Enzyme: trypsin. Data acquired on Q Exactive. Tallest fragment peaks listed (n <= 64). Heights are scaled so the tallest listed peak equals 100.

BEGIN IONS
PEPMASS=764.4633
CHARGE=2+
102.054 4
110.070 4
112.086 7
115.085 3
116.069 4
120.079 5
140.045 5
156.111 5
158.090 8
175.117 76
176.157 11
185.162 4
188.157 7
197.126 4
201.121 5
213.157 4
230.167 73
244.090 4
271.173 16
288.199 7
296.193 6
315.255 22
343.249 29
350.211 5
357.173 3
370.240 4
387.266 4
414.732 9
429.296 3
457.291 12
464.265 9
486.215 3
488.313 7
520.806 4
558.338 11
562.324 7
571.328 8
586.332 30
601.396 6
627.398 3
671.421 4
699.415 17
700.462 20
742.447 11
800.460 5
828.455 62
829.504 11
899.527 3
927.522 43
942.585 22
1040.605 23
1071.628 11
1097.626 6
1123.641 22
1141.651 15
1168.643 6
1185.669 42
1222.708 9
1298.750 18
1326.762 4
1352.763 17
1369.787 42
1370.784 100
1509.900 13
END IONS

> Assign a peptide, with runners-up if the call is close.
(+229.16)-LNEIEVLTVLR - 0.99

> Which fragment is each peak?
y1: 175.12
tag ion: 230.17
b5: 828.46
b6: 927.52
y10: 1185.67
b3: 586.33
b1: 343.25
b7: 1040.61
a1: 315.26
b8-H2O: 1123.64
y8: 942.59
y6: 700.46
b4: 699.42
y2-NH3: 271.17
b8: 1141.65
b2: 457.29
y7: 829.50
y9: 1071.63
a3: 558.34
b9-H2O: 1222.71
y1-NH3: 158.09
y2: 288.20
imm(R-NH3): 112.09
y4: 488.31
y5: 601.40
y10-NH3: 1168.64
int TV: 201.12
a5: 800.46
int NE: 244.09
a4: 671.42
y3: 387.27
int VL-CO: 185.16
int VL: 213.16
imm(E): 102.05
y3-NH3: 370.24
a6: 899.53
int NEIE: 486.22
a2: 429.30
int NEI: 357.17

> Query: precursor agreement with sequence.
Error in ppm: -7.5 (calculated m/z 764.4690).

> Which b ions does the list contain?
b1, b2, b3, b4, b5, b6, b7 and b8.

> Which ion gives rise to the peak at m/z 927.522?
The peak at m/z 927.522 comes from b6, that is, the first 6 residues (LNEIEV), charge 1+.

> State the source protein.
Phosphoinositide phospholipase C (NEMVEDRAFT_v1g89019, A7RPQ0), residues 166 to 176.